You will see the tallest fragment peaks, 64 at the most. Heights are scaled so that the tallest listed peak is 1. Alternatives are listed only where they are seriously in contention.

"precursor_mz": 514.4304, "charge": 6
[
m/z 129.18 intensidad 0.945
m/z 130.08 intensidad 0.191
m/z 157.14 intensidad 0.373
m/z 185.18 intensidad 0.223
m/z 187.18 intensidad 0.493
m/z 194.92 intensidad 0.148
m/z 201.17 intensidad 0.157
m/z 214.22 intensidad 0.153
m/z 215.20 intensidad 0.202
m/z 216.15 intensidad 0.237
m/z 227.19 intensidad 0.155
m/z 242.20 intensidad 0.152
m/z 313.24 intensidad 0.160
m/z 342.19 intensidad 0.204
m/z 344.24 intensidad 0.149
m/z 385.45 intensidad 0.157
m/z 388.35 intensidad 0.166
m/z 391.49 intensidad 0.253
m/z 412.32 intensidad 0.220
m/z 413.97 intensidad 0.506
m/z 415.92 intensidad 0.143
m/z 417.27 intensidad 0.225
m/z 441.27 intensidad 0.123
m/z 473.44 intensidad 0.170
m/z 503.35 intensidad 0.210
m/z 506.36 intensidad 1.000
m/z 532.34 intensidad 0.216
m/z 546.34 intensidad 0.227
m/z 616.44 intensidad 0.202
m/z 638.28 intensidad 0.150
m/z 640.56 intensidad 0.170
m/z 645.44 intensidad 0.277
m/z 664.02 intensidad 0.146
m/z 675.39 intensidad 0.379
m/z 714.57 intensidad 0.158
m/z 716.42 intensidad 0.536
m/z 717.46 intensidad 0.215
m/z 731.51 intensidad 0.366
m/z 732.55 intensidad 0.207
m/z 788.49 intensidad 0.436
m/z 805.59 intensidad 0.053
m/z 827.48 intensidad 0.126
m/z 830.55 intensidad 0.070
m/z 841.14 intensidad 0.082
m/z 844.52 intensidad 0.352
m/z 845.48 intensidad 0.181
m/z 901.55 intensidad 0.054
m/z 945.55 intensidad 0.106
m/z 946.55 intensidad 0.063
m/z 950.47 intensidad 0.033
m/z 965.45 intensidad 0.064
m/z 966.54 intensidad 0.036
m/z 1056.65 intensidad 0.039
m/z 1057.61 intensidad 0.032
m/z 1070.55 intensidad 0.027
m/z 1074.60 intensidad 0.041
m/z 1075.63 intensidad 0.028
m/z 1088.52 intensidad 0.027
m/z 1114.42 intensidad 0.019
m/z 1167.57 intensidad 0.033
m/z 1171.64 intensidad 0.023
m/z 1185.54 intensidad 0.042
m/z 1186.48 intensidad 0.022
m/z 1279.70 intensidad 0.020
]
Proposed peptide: VSKPKWPPEDDVCKTEAPEDVDLDLKK - probable, 90%
Precursor mass error: +0.4 ppm
Bond coverage: 11 of 26
Measured neutral mass: 3080.539 Da
Ion assignments:
mz,ion
129.18,y1-H2O
187.18,b2
194.92,y3^2+
388.35,y3
412.32,b4
415.92,y7^2+
473.44,y8^2+
503.35,y4
616.44,y5
640.56,b11^2+
731.51,y6
732.55,y6 M+1
830.55,y7
945.55,y8
946.55,y8 M+1
950.47,y17-H2O^2+
1056.65,y9-H2O
1074.60,y9
1075.63,y9 M+1
1171.64,y10
1279.70,b11

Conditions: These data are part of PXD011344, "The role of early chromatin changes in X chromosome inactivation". Origin (species): Mus musculus. The study examines the order of chromatin and transcription changes during X chromosome loss of activity, induced by doxycycline-driven Xist expression in female mouse embryonic stem cells. To find HDAC3 interaction partners, anti-FLAG immunoprecipitations from endogenously 3xFLAG-tagged HDAC3 cells were compared with untagged parental cells by label-free mass spectrometry, in five replicates each. Recorded for this sample: strain: TX1072 female embryonic stem cell line or derived clone; material: embryonic stem cell nuclear extract; extract: anti-FLAG immunoprecipitation, on-bead digest. Protease: trypsin. Fragment spectra were generated by HCD and measured on Orbitrap Fusion. Fragments were measured at unit resolution, so match them within 0.5 m/z.